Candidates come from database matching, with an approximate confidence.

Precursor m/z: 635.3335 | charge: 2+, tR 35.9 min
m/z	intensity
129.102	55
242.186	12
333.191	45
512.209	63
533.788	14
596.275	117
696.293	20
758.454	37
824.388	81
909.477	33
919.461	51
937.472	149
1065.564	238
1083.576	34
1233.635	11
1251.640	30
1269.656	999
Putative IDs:
1. (-17.03)-QERDPSKIKW, 99%
Chemical formula: C57H88N16O17
Calculated monoisotopic mass: 1268.6513 Da
Precursor error: +0.9 ppm
Protein's organism: Homo sapiens
Observed mass: 1268.652 Da
Stretches of unproven order: Q1-D4, P5-S6
Peak annotations:
129.102	55	?
242.186	12	?
333.191	45	y2
512.209	63	b4
533.788	14	?
596.275	117	?
696.293	20	b6
758.454	37	y6
824.388	81	b7
909.477	33	a8
919.461	51	b8-H2O
937.472	149	b8
1065.564	238	b9
1083.576	34	?
1233.635	11	?
1251.640	30	?
1269.656	999	p

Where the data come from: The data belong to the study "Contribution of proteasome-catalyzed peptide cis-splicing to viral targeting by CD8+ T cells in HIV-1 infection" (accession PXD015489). The sample was prepared from Homo sapiens. Experimental condition: strain: C8166; material: T cell line cells; treatment: HIV-1 IIIB infection; extract: HLA class I-bound peptides (W6/32 immunoprecipitation). Take into account that no protease digestion was applied to these peptides. Instrument for these spectra: Orbitrap Fusion Lumos.